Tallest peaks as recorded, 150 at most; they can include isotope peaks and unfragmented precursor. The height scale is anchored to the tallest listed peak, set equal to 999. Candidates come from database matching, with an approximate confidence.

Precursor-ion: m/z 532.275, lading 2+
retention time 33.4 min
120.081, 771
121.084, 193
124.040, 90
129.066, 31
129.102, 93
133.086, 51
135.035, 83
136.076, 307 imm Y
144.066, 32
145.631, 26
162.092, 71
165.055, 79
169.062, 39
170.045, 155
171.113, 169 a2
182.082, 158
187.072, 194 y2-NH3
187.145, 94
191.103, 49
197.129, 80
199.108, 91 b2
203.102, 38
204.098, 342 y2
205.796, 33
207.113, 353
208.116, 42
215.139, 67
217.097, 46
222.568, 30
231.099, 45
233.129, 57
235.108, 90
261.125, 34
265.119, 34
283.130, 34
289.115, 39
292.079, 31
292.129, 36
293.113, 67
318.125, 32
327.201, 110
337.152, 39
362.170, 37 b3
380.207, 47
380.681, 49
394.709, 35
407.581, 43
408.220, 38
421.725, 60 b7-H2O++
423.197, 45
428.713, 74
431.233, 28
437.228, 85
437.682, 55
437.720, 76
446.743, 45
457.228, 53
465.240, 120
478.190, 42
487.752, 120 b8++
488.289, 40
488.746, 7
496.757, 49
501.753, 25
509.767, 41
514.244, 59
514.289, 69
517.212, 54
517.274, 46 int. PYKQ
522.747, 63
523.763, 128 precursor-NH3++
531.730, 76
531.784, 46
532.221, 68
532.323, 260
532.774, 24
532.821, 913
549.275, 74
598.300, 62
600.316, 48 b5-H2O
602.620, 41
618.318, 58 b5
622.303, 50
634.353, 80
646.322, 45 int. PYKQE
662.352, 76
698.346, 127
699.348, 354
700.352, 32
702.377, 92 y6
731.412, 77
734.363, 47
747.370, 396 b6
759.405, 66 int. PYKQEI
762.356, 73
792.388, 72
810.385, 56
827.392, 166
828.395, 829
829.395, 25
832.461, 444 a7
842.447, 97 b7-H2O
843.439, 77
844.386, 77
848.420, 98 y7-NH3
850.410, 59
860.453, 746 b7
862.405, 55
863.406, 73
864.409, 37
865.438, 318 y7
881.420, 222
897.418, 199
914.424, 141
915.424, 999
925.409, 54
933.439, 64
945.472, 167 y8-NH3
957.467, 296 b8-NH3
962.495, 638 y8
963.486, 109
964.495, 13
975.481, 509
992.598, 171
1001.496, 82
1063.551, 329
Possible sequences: {"TPYKQEINA": "99%"}
Calculated monoisotopic mass: 1062.5346 Da
Intensity explained: 30%
Cleavages seen: 7 of 8
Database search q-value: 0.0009
Measured neutral mass: 1062.535 Da
Order taken from the database: K4-Q5

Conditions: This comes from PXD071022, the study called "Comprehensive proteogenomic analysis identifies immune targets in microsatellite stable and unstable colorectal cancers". Sample source (organism): Homo sapiens. Sample conditions: material: primary tumor tissue (large intestine); clinical group: mucinous adenocarcinoma; extract: HLA class I peptides (W6/32 immunoprecipitation). Enzyme: none (no digestion step). Recorded on Orbitrap Ascend.